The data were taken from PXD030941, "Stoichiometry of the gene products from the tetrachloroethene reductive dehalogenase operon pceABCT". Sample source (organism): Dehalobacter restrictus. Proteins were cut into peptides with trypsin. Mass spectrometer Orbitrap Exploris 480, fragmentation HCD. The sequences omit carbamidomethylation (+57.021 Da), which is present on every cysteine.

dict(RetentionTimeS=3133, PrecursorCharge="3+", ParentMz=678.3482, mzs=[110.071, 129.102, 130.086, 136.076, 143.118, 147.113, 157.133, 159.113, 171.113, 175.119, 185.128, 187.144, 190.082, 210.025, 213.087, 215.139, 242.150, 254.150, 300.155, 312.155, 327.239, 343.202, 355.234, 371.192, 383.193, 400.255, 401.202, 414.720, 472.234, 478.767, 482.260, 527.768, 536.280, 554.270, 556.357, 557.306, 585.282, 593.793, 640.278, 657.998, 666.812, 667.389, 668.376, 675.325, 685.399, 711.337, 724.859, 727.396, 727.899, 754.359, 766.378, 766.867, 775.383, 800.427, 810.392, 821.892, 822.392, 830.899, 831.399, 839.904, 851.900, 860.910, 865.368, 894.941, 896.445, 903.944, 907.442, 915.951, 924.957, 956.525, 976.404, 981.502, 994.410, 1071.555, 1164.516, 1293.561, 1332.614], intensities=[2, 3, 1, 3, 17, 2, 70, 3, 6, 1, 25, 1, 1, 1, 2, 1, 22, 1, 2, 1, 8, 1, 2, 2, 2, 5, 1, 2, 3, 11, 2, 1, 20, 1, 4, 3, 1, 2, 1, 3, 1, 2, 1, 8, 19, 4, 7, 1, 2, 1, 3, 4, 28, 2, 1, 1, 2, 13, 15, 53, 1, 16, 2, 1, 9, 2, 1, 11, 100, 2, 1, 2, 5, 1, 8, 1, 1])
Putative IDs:
  ALGIETVYDDRDERPGVK | 99%
Monoisotopic mass: 2032.0225 Da
Precursor mass error: +0.1 ppm
Matched intensity: 86%
Bond coverage: 15 of 17
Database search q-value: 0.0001
Stretches of unproven order: P15-V17
Peak labels:
129.102  y_1-H2O
130.086  y_1-NH3
136.076  immonium Y
143.118  internal-LG-CO
147.113  y_1
157.133  a_2
171.113  internal-LG
185.128  b_2
242.150  b_3
254.150  internal-PGV
300.155  internal-GIE
327.239  a_4
343.202  y_6^2+
355.234  b_4
400.255  y_4
401.202  internal-GIET
478.767  y_8^2+
527.768  y_9-NH3^2+
536.280  y_9^2+
556.357  y_5
585.282  y_10-NH3^2+
593.793  y_10^2+
666.812  y_11-NH3^2+
667.389  y_6-H2O
668.376  y_6-NH3
675.325  y_11^2+
685.399  y_6
724.859  y_12^2+
766.378  y_13-H2O^2+
766.867  y_13-NH3^2+
775.383  y_13^2+
800.427  y_7
830.899  y_14-H2O^2+
831.399  y_14-NH3^2+
839.904  y_14^2+
896.445  y_15^2+
915.951  y_16-H2O^2+
924.957  y_16^2+
956.525  y_8
981.502  y_17^2+
1071.555  y_9
1332.614  y_11-NH3